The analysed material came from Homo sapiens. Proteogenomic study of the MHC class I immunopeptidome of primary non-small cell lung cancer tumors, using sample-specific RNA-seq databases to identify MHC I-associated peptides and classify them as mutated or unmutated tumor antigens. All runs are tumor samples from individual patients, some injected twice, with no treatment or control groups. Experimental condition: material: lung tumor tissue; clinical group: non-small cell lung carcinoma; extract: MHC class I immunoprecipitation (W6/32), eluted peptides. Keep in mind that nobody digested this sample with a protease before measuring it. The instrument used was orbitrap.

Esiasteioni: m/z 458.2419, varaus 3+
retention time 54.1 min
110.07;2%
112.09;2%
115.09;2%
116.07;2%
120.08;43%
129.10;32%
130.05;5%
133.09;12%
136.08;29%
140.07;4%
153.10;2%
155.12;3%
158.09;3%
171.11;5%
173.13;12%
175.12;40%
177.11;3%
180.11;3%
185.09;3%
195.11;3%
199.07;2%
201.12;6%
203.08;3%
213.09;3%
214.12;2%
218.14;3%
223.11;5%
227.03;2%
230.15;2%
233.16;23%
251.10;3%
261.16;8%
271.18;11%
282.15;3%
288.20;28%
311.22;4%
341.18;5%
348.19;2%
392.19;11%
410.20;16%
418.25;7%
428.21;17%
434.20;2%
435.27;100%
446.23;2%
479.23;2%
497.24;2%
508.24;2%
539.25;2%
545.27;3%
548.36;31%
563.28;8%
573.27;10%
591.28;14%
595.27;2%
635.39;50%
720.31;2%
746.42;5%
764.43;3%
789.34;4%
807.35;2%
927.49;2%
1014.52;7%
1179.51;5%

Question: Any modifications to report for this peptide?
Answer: The answer is no.

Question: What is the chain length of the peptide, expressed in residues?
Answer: It has 11 residues.

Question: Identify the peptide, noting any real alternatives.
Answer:
1. ETKSYESLFIR - 99%

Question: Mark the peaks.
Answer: y3 435.27, y5 635.39, F immonium 120.08, y1 175.12, y4 548.36, Y immonium 136.08, y2 288.20, internal LF-CO 233.16, b4-H2O 428.21, b5-H2O 591.28, internal SL-CO 173.13, y2-NH3 271.18, internal LF 261.16, y3-NH3 418.25, y8 1014.52, internal SL 201.12, y6-H2O 746.42, b3-H2O 341.18, internal SY-CO 223.11, y1-NH3 158.09, y6 764.43, b2-H2O 213.09, y3++ 218.14, internal SY 251.10, internal SLF 348.19, y7 927.49, b4 446.23, internal TK 230.15, b6-H2O 720.31, internal KSYE 508.24, b7-H2O 807.35, R-NH3 immonium 112.09

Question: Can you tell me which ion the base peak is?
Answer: Assignment for m/z 435.27: y3, i.e. the last 3 residues (FIR), charge 1+.

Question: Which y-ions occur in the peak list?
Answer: y1, y2, y3, y4, y5, y6, y7 and y8.

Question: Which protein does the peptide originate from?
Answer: Cartilage-associated protein (CRTAP, O75718), residues 202 to 212.

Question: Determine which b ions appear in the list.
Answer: b4.